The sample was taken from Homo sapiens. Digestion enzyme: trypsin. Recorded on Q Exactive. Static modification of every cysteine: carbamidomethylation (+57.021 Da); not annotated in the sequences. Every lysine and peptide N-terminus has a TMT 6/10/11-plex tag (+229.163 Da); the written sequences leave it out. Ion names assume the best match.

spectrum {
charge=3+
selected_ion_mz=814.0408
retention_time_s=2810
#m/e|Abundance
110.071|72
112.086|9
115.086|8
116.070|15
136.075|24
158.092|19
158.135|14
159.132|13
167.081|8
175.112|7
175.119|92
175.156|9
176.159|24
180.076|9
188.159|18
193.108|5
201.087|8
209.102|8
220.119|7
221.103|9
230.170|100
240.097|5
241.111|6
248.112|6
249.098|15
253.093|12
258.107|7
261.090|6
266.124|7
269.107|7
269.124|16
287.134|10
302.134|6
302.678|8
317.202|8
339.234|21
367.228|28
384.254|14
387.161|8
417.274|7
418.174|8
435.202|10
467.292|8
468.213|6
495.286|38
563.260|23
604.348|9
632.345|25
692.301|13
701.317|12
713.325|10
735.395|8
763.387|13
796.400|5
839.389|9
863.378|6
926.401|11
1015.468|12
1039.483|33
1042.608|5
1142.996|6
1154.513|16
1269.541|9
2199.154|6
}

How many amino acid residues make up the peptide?
It contains 17 residues.

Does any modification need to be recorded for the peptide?
The answer is no.

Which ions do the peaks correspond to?
y1+ 175.119; y3+ 435.202; y4+ 563.260; y5+ 692.301; y7+ 926.401; y8+ 1039.483; y9+ 1154.513; y10+ 1269.541; y11++ 713.325; b1+ 367.228; b2+ 495.286; b3+ 632.345; b4+ 763.387; b6+ 1015.468; b9++ 701.317; b11++ 839.389; y1-NH3+ 158.092; y2-NH3+ 287.134; y3-NH3+ 418.174; a1+ 339.234; a2+ 467.292; a3+ 604.348; a4+ 735.395; int. AE 201.087; int. EQ-H2O 240.097; int. HM-CO 241.111; int. HD 253.093; int. EQ 258.107; int. ME 261.090; int. QH 266.124; int. HM 269.107; int. DRD 387.161; immonium H 110.071; immonium R-NH3 112.086; immonium Y 136.075; intact tag 230.170

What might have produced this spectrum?
HQHMHDRDDLYAEQMER, confident

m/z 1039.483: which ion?
mz=1039.483; ion=y8+; description=the last 8 residues (LYAEQMER), charge 1+

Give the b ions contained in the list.
b1, b2, b3, b4, b6, b9 and b11.

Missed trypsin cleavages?
The sequence shows 1: after R7.